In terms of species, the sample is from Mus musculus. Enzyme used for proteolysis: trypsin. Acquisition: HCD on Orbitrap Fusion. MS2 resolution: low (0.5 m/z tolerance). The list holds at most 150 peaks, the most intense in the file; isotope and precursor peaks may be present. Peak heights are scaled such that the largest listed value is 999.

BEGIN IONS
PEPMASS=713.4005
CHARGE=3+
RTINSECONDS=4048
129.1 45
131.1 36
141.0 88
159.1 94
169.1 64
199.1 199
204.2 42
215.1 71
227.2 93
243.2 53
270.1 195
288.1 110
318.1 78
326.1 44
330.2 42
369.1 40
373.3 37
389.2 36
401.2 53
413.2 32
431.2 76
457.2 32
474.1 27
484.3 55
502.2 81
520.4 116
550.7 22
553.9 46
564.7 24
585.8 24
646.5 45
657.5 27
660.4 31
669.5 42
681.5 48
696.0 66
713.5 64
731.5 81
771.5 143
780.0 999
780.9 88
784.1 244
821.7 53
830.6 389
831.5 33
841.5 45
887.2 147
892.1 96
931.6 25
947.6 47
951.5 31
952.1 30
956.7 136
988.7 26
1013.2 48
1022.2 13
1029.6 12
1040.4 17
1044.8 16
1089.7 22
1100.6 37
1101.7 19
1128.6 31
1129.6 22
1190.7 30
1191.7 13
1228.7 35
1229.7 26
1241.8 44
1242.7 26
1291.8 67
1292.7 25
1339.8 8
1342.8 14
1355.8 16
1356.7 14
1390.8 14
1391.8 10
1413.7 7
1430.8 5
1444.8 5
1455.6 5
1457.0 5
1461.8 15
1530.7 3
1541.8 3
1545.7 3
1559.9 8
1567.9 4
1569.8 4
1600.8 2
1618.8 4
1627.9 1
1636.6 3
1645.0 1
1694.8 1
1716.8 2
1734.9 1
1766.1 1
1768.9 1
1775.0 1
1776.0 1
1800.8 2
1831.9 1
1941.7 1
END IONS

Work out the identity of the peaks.
129.1 y1-H2O, 131.1 y2(2+), 199.1 a2, 227.2 b2, 243.2 y2-H2O, 389.2 y3, 457.2 b4, 484.3 y4-H2O, 502.2 y4, 550.7 y11(2+), 660.4 y6, 669.5 b6, 731.5 y7, 784.1 y15(2+), 841.5 y16(2+), 892.1 y17(2+), 947.6 y18-H2O(2+), 956.7 y18(2+), 1013.2 y19(2+), 1100.6 y11, 1101.7 y11 13C, 1228.7 y12, 1229.7 y12 13C

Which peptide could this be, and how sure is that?
ILETDPLQQGQALASALKNK
Certainty: very strong, 99%
Alternative assignments: nothing close

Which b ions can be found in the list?
b2, b4 and b6.

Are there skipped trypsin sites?
The missed-cleavage count is 1, with no cut after K18.